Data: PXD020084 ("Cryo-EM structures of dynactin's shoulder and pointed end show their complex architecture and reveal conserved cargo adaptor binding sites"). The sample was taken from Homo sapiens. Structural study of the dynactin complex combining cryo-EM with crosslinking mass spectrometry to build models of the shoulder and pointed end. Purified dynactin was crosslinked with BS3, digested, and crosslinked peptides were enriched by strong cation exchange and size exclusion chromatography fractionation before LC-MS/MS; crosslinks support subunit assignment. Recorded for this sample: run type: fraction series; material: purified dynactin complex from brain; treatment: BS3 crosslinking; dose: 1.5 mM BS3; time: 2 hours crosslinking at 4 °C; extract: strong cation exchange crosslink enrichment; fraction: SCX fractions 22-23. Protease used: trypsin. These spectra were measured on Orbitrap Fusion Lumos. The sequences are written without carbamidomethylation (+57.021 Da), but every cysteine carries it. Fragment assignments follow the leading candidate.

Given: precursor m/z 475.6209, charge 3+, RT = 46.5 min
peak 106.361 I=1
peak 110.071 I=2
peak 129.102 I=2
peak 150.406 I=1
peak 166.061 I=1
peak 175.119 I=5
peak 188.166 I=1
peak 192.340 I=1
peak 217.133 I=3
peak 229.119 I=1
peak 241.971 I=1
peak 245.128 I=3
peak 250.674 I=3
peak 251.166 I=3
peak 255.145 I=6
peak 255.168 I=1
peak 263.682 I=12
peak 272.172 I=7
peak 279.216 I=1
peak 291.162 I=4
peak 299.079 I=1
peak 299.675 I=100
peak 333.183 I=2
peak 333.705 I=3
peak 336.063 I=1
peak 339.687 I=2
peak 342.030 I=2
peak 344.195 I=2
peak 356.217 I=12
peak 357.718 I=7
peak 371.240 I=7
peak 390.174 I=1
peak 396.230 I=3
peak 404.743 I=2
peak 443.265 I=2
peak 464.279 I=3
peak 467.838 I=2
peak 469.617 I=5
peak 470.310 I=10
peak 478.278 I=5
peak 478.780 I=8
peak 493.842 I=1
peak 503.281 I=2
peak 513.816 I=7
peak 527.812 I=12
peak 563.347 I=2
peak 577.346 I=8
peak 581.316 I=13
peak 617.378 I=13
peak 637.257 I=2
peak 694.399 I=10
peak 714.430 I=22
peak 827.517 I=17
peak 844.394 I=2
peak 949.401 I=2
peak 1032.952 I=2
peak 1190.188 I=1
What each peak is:
175.119	y1 +R
272.172	y2 +P
371.240	y3 +V
470.310	y4 +V
617.378	y5 +F
714.430	y6 +P
357.718	y6^2
827.517	y7 +L
299.675	b5^2
356.217	b6^2 +L
404.743	b7^2 +P
478.278	b8^2 +F
527.812	b9^2 +V
577.346	b10^2 +V
255.145	y2-NH3
581.316	b5-NH3
291.162	b5-NH3^2
694.399	b6-NH3
396.230	b7-NH3^2
469.617	p-H2O^3
217.133	internal PF-CO
229.119	internal DL
245.128	internal PF
344.195	internal PFV
443.265	internal PFVV
Suggested sequence: LRRGDLPFVVPR
Assignment confidence: 99%
Close rivals: -
Modifications: none
Elemental formula: C65H109N21O15
Mass error: -0.2 ppm
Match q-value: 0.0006
Organism: Homo sapiens
Order taken from the database: L1-D5